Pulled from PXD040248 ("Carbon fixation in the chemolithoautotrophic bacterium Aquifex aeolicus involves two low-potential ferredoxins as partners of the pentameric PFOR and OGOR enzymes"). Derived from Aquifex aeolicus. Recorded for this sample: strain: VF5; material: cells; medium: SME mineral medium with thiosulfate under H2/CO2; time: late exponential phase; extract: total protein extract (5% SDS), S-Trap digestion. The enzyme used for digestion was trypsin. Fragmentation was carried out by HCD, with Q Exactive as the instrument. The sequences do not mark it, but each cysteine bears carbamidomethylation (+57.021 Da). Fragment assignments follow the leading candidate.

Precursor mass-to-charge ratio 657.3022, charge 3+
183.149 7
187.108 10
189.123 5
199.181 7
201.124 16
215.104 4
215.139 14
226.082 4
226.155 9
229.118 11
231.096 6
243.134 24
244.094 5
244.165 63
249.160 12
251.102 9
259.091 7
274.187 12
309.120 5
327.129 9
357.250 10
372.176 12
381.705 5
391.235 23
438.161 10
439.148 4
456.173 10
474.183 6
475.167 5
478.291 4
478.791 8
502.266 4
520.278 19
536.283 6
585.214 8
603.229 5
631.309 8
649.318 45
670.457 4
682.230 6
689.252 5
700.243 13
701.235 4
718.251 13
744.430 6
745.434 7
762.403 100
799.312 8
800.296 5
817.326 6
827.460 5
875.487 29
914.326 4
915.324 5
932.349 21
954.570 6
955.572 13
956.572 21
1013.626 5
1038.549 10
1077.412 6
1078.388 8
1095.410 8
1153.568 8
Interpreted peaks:
762.403 y6
244.165 y2
649.318 y5
875.487 y7
243.134 int. LE
391.235 y3
932.349 b8
520.278 y4
215.139 int. LE-CO
718.251 b6
700.243 b6-H2O
372.176 int. LEE
187.108 int. DV-CO
1038.549 y8
456.173 b4-H2O
226.155 y2-H2O
327.129 b3-H2O
585.214 b5-H2O
1095.410 b9
1078.388 b9-NH3
1153.568 y9
631.309 y5-H2O
799.312 b7-H2O
259.091 int. EE
231.096 int. TE
817.326 b7
474.183 b4
475.167 int. TEED
244.094 b2
800.296 b7-NH3
603.229 b5
381.705 y6²⁺
915.324 b8-NH3
226.082 b2-H2O
215.104 int. DV
502.266 y4-H2O
Candidate: ENTEEDVDYILEEFPK - 99%
Mods: none; Chemical formula: C87H128N18O34; Error: +0.4 ppm; Share of listed intensity explained: 71%; Bond coverage: 12 of 15; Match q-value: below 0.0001; From protein: cysteine desulfurase (nifS2, O66947); Protein's organism: Aquifex aeolicus; Observed mass: 1968.885 Da; Residues whose order the peaks leave open: E1-N2, T3-E4, P15-K16